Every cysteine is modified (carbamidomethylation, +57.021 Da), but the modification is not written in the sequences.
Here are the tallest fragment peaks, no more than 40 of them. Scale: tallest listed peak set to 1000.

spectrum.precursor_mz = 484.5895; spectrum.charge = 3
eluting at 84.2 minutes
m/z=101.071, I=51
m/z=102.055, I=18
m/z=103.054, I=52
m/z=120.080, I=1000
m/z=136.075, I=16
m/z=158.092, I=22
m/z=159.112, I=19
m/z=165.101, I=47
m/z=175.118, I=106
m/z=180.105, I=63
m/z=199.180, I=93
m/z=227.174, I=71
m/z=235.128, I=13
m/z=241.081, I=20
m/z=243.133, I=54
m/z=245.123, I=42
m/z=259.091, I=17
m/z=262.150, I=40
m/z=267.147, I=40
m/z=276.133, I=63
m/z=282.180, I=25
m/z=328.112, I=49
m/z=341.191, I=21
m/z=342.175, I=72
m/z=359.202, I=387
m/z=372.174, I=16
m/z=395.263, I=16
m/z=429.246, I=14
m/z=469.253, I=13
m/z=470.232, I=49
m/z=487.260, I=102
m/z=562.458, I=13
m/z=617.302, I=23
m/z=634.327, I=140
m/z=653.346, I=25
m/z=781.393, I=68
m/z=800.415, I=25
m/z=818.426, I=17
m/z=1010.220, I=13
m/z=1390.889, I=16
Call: LLEESVFFQPSR - firm, 99%
Modifications: none
Share of listed intensity explained: 89%
Backbone bonds with an ion: 7 of 11
Protein's organism: Brugia malayi
Precursor neutral mass: 1450.747 Da
Residues the ladder does not order: E3-V6
Identified fragments:
120.080,F immonium
359.202,y3
634.327,y5
175.118,y1
487.260,y4
199.180,a2
342.175,y3-NH3
227.174,b2
781.393,y6
276.133,internal-FQ
180.105,y3^2
243.133,internal-LE
101.071,Q immonium
470.232,y4-NH3
245.123,y2-NH3
262.150,y2
800.415,b7-H2O
653.346,b6-H2O
617.302,y5-NH3
158.092,y1-NH3
341.191,y3-H2O
241.081,internal-EE-H2O
102.055,E immonium
818.426,b7
259.091,internal-EE
372.174,internal-LEE
469.253,y4-H2O
235.128,y4-H2O^2

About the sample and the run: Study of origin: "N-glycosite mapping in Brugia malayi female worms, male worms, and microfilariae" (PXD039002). Species: Brugia malayi. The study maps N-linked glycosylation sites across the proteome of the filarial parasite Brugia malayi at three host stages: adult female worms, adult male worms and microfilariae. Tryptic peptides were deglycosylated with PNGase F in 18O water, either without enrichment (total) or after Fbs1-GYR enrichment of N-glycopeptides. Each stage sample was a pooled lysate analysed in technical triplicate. Experimental condition: material: whole worms; time: adult female; treatment: PNGase F deglycosylation in 18O water; extract: total tryptic peptides (no enrichment). The digest was prepared with trypsin. Fragmentation was carried out by HCD, with Q Exactive as the instrument.